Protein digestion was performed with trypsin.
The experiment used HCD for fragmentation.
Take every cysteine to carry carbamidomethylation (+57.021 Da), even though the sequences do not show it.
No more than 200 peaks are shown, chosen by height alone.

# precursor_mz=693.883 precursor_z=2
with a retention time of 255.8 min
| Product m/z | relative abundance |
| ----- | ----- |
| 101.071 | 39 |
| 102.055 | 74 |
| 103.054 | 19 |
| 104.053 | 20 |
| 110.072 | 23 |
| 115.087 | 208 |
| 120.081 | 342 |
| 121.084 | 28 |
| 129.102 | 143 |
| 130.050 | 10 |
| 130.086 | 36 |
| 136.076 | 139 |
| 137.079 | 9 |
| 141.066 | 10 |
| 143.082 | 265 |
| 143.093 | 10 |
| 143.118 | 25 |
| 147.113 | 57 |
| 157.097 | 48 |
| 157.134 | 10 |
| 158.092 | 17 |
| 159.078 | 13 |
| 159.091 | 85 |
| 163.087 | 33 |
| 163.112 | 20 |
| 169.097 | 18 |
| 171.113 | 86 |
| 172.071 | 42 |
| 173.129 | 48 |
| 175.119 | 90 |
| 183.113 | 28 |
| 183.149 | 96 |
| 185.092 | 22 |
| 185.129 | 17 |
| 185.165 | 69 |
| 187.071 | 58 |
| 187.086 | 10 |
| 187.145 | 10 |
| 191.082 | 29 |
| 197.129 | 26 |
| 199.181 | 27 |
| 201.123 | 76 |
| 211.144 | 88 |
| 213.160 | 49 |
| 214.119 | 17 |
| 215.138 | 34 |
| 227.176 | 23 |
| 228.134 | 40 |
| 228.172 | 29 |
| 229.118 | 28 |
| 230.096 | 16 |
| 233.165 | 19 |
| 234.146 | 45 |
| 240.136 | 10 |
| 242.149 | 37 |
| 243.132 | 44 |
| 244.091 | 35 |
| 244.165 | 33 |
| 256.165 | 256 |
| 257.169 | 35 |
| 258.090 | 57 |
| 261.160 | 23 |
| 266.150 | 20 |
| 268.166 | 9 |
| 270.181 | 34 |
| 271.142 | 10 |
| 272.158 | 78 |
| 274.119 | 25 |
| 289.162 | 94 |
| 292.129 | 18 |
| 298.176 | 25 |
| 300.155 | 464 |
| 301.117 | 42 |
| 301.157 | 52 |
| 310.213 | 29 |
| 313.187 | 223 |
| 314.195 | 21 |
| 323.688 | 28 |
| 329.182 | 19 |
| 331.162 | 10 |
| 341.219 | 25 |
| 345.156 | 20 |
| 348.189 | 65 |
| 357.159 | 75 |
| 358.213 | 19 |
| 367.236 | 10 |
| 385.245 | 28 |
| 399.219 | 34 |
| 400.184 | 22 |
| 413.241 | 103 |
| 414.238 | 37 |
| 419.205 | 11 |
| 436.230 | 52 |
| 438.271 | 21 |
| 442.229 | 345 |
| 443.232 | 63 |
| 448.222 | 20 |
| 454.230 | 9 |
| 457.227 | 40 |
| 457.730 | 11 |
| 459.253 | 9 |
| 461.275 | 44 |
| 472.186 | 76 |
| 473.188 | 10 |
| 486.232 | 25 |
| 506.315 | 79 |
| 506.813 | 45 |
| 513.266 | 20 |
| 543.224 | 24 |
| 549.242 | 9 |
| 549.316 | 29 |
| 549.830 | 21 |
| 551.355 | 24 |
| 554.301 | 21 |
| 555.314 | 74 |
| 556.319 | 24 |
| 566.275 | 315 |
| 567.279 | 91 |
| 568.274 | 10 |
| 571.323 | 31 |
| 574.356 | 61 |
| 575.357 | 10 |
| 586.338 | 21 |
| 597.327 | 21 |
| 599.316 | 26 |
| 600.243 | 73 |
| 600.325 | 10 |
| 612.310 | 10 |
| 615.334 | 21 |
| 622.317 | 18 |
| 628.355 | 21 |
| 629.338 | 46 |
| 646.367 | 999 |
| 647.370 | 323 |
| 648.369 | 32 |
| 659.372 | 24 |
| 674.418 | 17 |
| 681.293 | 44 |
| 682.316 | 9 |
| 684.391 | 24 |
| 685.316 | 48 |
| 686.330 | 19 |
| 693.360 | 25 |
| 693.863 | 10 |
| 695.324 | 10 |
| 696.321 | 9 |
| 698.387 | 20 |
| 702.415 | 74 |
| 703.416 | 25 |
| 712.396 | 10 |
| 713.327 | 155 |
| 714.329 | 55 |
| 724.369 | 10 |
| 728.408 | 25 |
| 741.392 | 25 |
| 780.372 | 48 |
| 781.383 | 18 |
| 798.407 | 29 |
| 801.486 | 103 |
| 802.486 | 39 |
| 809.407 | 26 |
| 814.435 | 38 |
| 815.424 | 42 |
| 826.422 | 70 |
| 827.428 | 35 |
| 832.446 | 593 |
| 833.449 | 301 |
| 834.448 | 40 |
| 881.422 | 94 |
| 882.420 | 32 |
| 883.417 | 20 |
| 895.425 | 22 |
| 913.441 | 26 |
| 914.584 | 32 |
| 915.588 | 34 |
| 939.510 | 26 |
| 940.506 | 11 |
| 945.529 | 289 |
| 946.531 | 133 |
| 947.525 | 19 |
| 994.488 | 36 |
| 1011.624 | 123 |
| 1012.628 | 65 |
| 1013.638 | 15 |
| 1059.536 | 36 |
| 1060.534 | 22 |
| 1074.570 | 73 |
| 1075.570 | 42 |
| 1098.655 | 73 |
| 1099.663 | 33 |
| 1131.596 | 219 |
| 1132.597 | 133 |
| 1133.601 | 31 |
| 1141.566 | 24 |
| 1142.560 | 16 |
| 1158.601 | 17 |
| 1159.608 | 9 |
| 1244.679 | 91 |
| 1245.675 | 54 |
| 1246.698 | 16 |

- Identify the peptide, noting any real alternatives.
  {"[Carbamyl]-VLGELWPLFGGR": "firm, 99%"}

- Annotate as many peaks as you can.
  immonium E 102.06; a1 115.09; immonium F 120.08; immonium F 13C 121.08; b1 143.08; internal LG-CO 143.12; y1-NH3 158.09; internal GE-CO 159.08; immonium W 159.09; internal LG 171.11; y1 175.12; internal PL-CO 183.15; internal GE 187.07; internal PL 211.14; internal EL-CO 215.14; a2 228.17; internal LF-CO 233.17; internal EL 243.13; b2 256.17; b2 13C 257.17; internal LF 261.16; y3 289.16; internal LGE 300.16; internal LGE 13C 301.16; b3 313.19; y6++ 323.69; internal PLF 358.21; internal LGEL 413.24; y4-NH3 419.21; y4 436.23; b4 442.23; b4 13C 443.23; internal GELW 486.23; y5 549.32; b5 555.31; b5 13C 556.32; y6-NH3 629.34; y6 646.37; y6 13C 647.37; y6 13C2 648.37; b6 741.39; y7-NH3 815.42; y7 832.45; y7 13C 833.45; y7 13C2 834.45; y8 945.53; y8 13C 946.53; y9 1074.57; y9 13C 1075.57; y10 1131.60; y10 13C 1132.60; y10 13C2 1133.60; y11 1244.68; y11 13C 1245.68

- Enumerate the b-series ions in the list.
  b1, b2, b3, b4, b5 and b6.